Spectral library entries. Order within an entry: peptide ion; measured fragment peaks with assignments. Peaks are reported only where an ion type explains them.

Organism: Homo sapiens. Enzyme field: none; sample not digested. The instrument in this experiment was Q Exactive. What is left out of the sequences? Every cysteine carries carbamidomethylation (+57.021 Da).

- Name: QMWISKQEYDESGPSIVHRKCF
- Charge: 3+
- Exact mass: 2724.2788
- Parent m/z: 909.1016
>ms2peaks
110.071 <5> = H immonium
136.075 <2> = Y immonium
159.091 <8> = W immonium
232.111 <5> = a2
242.094 <3> = b2-H2O
260.105 <6> = b2
326.116 <2> = y2
428.174 <2> = b3-H2O
429.157 <6> = b3-NH3
446.183 <7> = b3
610.311 <5> = y4
747.369 <11> = y5
846.438 <9> = y6
1075.015 <2> = y18-H2O 2+
1075.502 <2> = y18-NH3 2+
1140.550 <2> = y19 2+
1143.598 <11> = y9
1200.616 <11> = y10
1287.657 <8> = y11
1416.695 <9> = y12
1531.713 <3> = y13
1823.829 <5> = y15
1933.867 <10> = y16-H2O
1951.887 <10> = y16
2079.982 <9> = y17
2167.012 <45> = y18
2280.092 <24> = y19
2449.157 <3> = y20-NH3
2466.181 <36> = y20
2542.183 <6> = b21-H2O
2725.271 <100> = prec
How sure: very strong